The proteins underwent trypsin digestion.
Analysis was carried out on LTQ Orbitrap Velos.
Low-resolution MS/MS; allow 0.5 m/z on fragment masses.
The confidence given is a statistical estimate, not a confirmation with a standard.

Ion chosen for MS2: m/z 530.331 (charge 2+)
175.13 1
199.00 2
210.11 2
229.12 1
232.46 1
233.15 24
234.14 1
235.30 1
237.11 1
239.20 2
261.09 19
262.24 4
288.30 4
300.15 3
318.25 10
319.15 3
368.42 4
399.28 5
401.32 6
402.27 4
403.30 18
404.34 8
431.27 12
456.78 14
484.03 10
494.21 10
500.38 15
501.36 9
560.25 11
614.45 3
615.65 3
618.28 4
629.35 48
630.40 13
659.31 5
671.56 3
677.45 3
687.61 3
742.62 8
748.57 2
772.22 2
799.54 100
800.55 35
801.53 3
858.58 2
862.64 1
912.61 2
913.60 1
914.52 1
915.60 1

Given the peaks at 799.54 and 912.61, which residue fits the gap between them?
The interval measures 113.07 and matches leucine or isoleucine (L/I), residue mass 113.08.

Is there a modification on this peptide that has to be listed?
No modification to report.

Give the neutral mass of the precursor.
Using (m/z − 1.00728) × 2, the mass is 1058.647 Da.

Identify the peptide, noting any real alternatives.
* FLGIEVLLR - very strong

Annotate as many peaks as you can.
175.13,y1
233.15,a2
261.09,b2
288.30,y2
300.15,b3-18
318.25,b3
401.32,y3
403.30,a4
431.27,b4
456.78,y8^2+
500.38,y4
560.25,b5
629.35,y5
630.40,y5 isotope
659.31,b6
742.62,y6
799.54,y7
800.55,y7 isotope
912.61,y8
913.60,y8 isotope